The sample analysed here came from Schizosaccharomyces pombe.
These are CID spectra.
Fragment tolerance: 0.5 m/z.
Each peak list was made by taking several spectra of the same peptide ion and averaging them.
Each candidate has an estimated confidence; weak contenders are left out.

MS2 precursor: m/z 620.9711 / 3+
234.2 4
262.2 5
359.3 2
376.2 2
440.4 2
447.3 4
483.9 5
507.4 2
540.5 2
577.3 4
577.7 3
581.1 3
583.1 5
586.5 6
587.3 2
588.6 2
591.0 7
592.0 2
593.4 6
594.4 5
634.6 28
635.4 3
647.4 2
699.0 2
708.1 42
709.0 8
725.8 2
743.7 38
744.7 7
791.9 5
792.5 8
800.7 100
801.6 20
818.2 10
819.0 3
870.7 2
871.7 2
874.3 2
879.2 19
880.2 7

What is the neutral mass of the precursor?
1859.891 Da, calculated as (m/z − 1.00728) × 3.

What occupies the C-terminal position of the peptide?
Arginine, i.e. R.

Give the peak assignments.
879.2: y7; 483.9: y8++; 591.0: y10++; 634.6: y11++; 708.1: y12++; 743.7: y13++; 800.7: y14++; 874.3: y15++; 262.2: b2; 376.2: b3; 447.3: b4; 359.3: b3-NH3; 234.2: a2; 880.2: y7 iso1

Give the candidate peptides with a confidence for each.
NFNAFSTLSNERAYAR - near certain

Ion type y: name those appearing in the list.
y7, y8, y10, y11, y12, y13, y14 and y15.

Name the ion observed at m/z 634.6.
m/z 634.6 corresponds to y11++, i.e. the last 11 residues (STLSNERAYAR), charge 2+.

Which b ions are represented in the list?
b2, b3 and b4.

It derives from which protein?
Large ribosomal subunit protein eL13 (rpl13, O74175), residues 172 to 187.